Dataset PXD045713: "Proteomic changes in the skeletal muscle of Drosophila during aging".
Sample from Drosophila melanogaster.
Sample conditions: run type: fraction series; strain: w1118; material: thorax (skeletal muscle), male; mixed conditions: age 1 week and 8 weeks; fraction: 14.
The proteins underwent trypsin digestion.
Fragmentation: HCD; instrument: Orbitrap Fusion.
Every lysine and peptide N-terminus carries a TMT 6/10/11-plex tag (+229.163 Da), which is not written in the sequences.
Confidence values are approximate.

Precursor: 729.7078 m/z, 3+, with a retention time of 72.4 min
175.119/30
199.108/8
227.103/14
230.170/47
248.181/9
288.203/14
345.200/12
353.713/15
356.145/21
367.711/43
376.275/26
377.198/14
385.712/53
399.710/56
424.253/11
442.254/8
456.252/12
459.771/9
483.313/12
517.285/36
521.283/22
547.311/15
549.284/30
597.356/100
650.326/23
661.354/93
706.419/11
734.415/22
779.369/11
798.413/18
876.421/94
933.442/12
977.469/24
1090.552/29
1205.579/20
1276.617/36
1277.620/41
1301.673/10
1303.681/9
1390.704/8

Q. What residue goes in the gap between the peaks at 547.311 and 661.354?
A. The difference is 114.043, which corresponds to asparagine (N), residue mass 114.043.

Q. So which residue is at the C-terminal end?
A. The residue is arginine (R).

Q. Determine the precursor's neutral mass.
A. M = (m/z − 1.00728) × 3 = 2186.102 Da.

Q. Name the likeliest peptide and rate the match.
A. M[Oxidation]GINHLADLTPEEFAQR
Certainty: confident
Close rivals: n/a

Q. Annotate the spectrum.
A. 175.12 y1; 199.11 internal TP; 227.10 internal PE; 230.17 cleaved tag; 356.15 internal PEE; 399.71 b5²⁺; 456.25 b6²⁺; 483.31 b3-CH4SO; 521.28 y4; 547.31 b3; 549.28 b8²⁺; 597.36 b4-CH4SO; 650.33 y5; 661.35 b4; 734.42 b5-CH4SO; 779.37 y6; 798.41 b5; 876.42 y7; 977.47 y8; 1090.55 y9; 1205.58 y10; 1276.62 y11; 1277.62 y11 isotope

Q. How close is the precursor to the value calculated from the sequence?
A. Calc. m/z 729.7070, error +1.0 ppm.